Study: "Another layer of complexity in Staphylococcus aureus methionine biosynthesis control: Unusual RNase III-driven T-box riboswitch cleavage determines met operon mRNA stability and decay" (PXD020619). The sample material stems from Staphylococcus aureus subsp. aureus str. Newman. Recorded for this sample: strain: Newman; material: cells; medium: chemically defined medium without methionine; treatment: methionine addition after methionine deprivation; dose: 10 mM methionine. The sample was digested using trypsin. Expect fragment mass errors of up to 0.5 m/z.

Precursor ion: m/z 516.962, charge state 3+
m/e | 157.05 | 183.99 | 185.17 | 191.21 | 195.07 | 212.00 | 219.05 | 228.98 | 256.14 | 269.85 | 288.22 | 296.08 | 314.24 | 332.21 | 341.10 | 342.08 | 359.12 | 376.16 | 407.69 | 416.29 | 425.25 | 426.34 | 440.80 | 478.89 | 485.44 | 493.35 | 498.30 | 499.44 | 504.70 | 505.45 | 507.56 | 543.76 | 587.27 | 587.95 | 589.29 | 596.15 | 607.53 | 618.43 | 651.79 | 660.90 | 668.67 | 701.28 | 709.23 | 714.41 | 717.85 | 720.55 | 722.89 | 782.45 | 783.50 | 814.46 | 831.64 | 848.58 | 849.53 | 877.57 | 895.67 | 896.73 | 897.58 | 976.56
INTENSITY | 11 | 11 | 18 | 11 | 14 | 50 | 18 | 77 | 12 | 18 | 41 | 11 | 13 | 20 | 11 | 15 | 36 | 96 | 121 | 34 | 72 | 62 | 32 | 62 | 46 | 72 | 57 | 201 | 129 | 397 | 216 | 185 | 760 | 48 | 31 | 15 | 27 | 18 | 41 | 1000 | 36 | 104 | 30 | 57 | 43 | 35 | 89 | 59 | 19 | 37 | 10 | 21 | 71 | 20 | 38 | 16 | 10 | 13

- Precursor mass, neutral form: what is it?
  The m/z less the proton mass (1.00728), all multiplied by 3, is 1547.864 Da.

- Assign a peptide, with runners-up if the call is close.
  NNFSTK[Label:13C(6)15N(2)]PNVIAVTK[Label:13C(6)15N(2)], 99%

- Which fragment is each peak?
  b2-NH3 212.00; b2 228.98; b3-NH3 359.12; b3 376.16; y8-H2O++ 416.29; y8++ 425.25; y9++ 493.35; b9++ 505.45; y10++ 543.76; y11++ 587.27; y12++ 660.90; y13++ 717.85; y8 849.53

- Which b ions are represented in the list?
  b2, b3 and b9.

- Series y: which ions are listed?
  y8, y9, y10, y11, y12 and y13.

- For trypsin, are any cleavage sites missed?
  No missed cleavages.

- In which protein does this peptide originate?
  Pyridoxal phosphate homeostasis protein (NWMN_1098, A0A0H3K8A7), residues 21 to 34.